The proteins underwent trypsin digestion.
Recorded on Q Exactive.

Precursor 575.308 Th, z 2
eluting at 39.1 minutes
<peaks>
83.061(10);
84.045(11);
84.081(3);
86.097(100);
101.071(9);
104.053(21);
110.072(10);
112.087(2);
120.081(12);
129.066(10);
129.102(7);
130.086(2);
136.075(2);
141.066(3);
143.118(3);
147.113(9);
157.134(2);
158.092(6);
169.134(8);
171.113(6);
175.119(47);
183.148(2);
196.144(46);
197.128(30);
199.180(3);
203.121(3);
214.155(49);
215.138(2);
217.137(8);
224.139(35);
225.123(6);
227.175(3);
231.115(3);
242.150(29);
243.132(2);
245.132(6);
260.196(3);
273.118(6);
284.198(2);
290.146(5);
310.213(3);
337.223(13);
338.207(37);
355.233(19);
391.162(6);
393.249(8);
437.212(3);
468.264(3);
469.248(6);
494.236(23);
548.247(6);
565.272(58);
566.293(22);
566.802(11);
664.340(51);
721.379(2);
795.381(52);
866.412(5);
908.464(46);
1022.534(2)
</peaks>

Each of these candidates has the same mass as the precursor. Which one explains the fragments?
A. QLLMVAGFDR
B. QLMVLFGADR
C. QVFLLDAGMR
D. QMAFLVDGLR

Choice A, QLLMVAGFDR.

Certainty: confident
Ions assigned:
mz,ion
84.05,immonium Q-NH3
86.10,immonium L/I
101.07,a1
104.05,immonium M
112.09,immonium R-NH3
120.08,immonium F
129.07,int. AG
143.12,int. VA-CO
158.09,y1-NH3
171.11,int. VA
175.12,y1
199.18,int. LL-CO
203.12,int. MV-CO
214.16,a2
217.14,int. LM-CO
224.14,b2-H2O
225.12,b2-NH3
227.18,int. LL
231.12,int. MV
242.15,b2
245.13,int. LM
273.12,y2-NH3
290.15,y2
337.22,b3-H2O
338.21,b3-NH3
355.23,b3
391.16,int. AGFD
437.21,y3
468.26,b4-H2O
469.25,b4-NH3
494.24,y4
548.25,y5-NH3
565.27,y5
664.34,y6
795.38,y7
908.46,y8